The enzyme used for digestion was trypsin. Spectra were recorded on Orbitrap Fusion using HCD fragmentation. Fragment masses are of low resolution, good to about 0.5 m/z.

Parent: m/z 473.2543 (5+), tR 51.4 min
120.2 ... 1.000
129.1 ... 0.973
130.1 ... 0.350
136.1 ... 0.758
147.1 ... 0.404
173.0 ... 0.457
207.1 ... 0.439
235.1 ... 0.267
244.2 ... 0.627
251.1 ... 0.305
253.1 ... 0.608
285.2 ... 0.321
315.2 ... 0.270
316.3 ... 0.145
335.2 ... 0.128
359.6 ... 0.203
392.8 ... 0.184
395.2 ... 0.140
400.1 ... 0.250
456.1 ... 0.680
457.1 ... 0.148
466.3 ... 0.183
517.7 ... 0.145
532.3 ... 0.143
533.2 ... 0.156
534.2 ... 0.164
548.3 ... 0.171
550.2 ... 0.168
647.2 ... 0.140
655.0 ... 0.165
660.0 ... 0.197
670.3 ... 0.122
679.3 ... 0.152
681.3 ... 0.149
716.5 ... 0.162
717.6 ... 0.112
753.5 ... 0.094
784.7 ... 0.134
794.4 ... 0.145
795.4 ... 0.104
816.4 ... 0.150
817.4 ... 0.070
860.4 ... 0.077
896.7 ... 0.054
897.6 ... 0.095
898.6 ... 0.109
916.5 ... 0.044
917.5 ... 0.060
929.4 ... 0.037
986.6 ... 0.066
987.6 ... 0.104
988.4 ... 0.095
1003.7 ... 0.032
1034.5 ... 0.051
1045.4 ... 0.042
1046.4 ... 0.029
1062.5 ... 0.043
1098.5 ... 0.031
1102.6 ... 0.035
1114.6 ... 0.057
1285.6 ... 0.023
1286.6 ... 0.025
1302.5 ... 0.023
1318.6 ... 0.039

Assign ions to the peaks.
147.1 = y1, 679.3 = y5, 816.4 = y6, 929.4 = y7, 986.6 = y8, 1114.6 = y9, 1318.6 = y11, 660.0 = y11²⁺, 716.5 = y12²⁺, 655.0 = y17³⁺, 400.1 = b3, 681.3 = b6, 794.4 = b7, 466.3 = b8²⁺, 129.1 = y1-H2O, 532.3 = y4-H2O, 235.1 = a2, 550.2 = y4 or b5-H2O, 120.2 = immonium F, 817.4 = y6 13C

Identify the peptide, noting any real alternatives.
FDHPALLHLGFQGLHEFQKK
Confidence: 99%

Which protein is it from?
E1 ubiquitin-activating enzyme (uba1.L, Q6P285), residues 323 to 342 (not unique: other genes encoding it, 4).